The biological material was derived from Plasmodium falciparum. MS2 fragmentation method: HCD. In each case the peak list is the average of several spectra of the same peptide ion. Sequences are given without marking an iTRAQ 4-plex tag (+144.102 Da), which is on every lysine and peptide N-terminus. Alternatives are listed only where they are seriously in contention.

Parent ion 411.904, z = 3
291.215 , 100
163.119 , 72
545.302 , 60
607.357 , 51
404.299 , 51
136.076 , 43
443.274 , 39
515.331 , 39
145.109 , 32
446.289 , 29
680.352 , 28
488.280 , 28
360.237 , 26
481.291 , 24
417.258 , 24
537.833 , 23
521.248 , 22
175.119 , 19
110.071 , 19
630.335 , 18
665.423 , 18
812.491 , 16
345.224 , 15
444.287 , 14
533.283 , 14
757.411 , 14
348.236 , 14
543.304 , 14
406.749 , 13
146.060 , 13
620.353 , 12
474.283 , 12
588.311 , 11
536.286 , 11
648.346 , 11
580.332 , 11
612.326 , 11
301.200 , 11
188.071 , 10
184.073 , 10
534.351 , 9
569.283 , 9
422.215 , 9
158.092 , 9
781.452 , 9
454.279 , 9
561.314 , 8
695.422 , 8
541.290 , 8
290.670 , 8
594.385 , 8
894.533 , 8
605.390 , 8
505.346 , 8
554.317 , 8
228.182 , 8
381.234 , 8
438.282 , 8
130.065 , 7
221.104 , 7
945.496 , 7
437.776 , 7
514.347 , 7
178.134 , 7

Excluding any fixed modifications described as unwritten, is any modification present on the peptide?
No.

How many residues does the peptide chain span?
The peptide has 7 residues.

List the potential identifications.
NYFAFKR
Estimated confidence: secure, 99%

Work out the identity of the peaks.
ion	m/z
immonium Y	136.076
tag ion	145.109
y6++	488.280
y1	175.119
y4	665.423
y5	812.491
y5++	406.749
b3	569.283
b2	422.215
y1-NH3	158.092
a3	541.290
y3	594.385